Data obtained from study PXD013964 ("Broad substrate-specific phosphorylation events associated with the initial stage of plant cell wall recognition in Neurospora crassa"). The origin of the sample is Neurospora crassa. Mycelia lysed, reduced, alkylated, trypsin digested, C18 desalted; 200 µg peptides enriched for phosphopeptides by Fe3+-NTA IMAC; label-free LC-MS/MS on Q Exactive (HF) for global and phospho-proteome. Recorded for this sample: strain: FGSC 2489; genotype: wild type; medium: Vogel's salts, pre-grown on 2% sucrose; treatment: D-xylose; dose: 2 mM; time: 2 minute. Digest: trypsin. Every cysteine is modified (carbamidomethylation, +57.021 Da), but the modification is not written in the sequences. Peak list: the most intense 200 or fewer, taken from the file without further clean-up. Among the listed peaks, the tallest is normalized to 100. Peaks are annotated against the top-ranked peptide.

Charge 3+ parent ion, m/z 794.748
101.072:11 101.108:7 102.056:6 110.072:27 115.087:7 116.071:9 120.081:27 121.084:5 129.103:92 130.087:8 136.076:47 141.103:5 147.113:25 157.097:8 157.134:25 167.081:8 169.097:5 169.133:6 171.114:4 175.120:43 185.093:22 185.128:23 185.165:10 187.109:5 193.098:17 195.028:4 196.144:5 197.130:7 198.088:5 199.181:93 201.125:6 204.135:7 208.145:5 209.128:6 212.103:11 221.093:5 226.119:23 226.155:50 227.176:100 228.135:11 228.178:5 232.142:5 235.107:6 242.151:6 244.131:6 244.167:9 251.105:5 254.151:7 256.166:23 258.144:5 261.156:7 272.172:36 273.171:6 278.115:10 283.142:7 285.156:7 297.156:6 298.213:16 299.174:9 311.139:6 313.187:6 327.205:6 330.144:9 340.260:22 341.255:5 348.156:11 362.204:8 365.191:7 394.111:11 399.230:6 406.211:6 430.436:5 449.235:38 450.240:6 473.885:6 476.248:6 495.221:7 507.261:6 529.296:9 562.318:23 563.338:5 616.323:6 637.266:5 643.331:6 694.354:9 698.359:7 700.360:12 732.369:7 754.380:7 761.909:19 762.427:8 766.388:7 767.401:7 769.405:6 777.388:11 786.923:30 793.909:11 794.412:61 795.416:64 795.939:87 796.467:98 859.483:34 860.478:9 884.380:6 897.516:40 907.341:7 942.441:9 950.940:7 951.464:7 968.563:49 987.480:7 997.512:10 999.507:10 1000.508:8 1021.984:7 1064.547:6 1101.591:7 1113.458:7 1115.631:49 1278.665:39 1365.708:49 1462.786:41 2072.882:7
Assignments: 101.072 (immonium Q); 101.108 (immonium K); 110.072 (immonium H); 129.103 (y_1-18); 130.087 (y_1-17); 147.113 (y_1); 199.181 (a_2); 227.176 (b_2); 228.178 (b_2 isotope); 244.131 (y_2-17); 256.166 (int. LAA); 261.156 (y_2); 283.142 (int. GQP); 298.213 (int. LLA); 313.187 (int. LAAG); 340.260 (b_3); 362.204 (y_3); 449.235 (y_4); 450.240 (y_4 isotope); 562.318 (y_5); 698.359 (b_15^2); 762.427 (y_7); 859.483 (y_8); 942.441 (y_19-17^2); 950.940 (y_19^2); 1021.984 (y_21^2)
Interpretation: LLLAAGSGTTDNHSGQPSIISTNK 90%
Molecular formula: C100H168N30O37
Intensity explained: 29%
Bond coverage: 11 of 23
From protein: Class E vacuolar protein-sorting machinery protein HSE1 (NCU06500, Q7RYH5)
Protein's organism: Neurospora crassa
Precursor neutral mass: 2381.222 Da
Order not fixed by the main ion series: G6-G15, S18-I19